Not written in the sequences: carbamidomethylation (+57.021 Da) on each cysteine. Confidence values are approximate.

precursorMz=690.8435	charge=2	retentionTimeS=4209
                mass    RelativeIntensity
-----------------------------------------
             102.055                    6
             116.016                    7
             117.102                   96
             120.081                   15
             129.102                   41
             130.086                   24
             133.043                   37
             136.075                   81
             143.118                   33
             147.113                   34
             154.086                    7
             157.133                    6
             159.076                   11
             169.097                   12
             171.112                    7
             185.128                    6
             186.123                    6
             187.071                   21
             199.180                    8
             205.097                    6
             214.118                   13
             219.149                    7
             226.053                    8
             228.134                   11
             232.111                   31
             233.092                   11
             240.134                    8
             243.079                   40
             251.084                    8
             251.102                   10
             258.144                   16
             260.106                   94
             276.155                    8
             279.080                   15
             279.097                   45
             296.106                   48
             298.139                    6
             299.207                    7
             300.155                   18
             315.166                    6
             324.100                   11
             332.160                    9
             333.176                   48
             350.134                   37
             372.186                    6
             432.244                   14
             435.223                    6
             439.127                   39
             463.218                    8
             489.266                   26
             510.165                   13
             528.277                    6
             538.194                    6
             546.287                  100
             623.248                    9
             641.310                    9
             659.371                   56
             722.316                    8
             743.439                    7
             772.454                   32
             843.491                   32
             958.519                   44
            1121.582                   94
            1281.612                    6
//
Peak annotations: 147.113 is y1; 276.155 is y2; 333.176 is y3; 432.244 is y4; 489.266 is y5; 546.287 is y6; 659.371 is y7; 772.454 is y8; 843.491 is y9; 958.519 is y10; 1121.582 is y11; 1281.612 is y12; 641.310 is y12 2+; 260.106 is b2; 538.194 is b4; 722.316 is b6; 129.102 is y1-H2O; 130.086 is y1-NH3; 258.144 is y2-H2O; 315.166 is y3-H2O; 528.277 is y6-H2O; 232.111 is a2; 143.118 is int(IG-CO); 157.133 is int(AL-CO); 159.076 is int(DA-CO); 171.112 is int(IG); 185.128 is int(AL); 187.071 is int(DA); 214.118 is int(GGV); 228.134 is int(IGG); 251.102 is int(YD-CO); 279.097 is int(YD); 296.106 is int(CY-CO); 300.155 is int(DAL); 324.100 is int(CY); 350.134 is int(YDA); 439.127 is int(CYD); 463.218 is int(YDAL); 510.165 is int(CYDA); 102.055 is immonium E; 133.043 is immonium C(cam); 136.075 is immonium Y
Suggested sequence: VCYDALIGGVGEK
Assignment confidence: 99%
Modified residues: only the fixed ones
Molecular formula: C60H97N15O20S
Calculated monoisotopic mass: 1379.6755 Da
Precursor error: -2.2 ppm
Intensity explained: 80%
Backbone bonds with an ion: 12 of 12
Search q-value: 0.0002
Observed mass: 1379.672 Da
Stretches of unproven order: none

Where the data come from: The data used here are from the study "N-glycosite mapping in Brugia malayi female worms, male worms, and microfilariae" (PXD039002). organism=Brugia malayi. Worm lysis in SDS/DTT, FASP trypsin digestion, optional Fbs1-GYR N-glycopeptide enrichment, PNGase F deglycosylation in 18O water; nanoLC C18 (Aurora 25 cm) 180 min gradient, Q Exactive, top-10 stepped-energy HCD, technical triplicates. Sample conditions: material: microfilariae; time: microfilariae; treatment: PNGase F deglycosylation in 18O water; extract: total tryptic peptides (no enrichment). The protease here was trypsin. The instrument was Q Exactive, and the fragmentation method was HCD.